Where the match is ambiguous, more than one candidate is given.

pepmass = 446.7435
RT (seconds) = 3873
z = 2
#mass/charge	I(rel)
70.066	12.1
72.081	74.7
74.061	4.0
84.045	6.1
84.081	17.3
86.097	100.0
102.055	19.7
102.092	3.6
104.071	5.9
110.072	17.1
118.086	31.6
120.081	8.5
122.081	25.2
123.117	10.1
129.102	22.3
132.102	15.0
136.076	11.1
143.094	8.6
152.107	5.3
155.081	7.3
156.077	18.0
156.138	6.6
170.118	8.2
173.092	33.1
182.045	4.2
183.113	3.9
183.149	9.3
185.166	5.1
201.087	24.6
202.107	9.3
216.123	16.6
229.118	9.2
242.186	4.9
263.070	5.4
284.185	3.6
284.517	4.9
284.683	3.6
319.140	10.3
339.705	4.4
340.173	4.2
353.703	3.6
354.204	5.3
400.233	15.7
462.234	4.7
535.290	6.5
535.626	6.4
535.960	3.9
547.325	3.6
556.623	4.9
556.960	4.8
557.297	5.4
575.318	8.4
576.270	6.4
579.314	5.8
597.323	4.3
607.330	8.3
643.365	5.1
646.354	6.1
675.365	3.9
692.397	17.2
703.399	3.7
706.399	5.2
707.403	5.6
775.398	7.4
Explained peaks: immonium V (72.081), immonium E-18 (84.045), immonium K-17 (84.081), immonium L/I (86.097), immonium E (102.055), y1 (118.086), immonium F (120.081), a2 (173.092), b2 (201.087), y2-18 (229.118), int(LK) (242.186), int(KGFE) (462.234), y5 (579.314), b6 (646.354), y6-17 (675.365), y6 (692.397), b7 (775.398)
Ranking:
1) AELKGFEV 99%
Theoretical neutral mass: 891.4702 Da; Precursor mass error: +2.5 ppm; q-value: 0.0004; Species: Homo sapiens

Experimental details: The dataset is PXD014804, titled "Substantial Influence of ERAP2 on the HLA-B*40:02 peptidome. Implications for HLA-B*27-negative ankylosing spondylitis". Source organism: Homo sapiens. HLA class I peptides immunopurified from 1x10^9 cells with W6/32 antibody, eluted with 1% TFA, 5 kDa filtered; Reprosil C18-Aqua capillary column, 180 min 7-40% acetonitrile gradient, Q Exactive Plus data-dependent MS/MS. Recorded for this sample: strain: HMy2.C1R transfected with HLA-B*40:02; material: B lymphoblastoid cells; extract: HLA class I-bound peptides (W6/32 immunoaffinity, acid elution). The peptides were not produced by a protease digestion step. The data were collected using HCD fragmentation.